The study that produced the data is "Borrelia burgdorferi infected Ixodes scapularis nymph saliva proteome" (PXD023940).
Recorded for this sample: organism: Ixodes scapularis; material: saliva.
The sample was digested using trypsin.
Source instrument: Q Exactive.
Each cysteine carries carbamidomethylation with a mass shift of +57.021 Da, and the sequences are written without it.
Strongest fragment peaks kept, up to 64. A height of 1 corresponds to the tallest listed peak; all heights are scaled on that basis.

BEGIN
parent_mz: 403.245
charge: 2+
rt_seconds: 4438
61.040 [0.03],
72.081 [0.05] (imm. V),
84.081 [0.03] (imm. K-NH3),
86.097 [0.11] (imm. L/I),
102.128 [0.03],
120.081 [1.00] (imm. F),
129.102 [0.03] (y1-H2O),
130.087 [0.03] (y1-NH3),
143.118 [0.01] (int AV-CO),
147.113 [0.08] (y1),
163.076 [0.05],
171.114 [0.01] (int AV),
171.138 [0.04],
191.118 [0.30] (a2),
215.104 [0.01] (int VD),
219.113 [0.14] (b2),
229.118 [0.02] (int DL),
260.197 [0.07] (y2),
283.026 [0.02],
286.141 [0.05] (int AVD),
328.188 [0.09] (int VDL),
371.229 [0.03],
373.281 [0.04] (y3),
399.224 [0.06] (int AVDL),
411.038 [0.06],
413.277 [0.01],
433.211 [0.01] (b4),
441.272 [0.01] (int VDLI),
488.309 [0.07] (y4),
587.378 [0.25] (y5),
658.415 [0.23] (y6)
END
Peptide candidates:
1) FAVDLIK (99%)
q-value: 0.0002; Precursor neutral mass: 804.475 Da; Order not fixed by the main ion series: none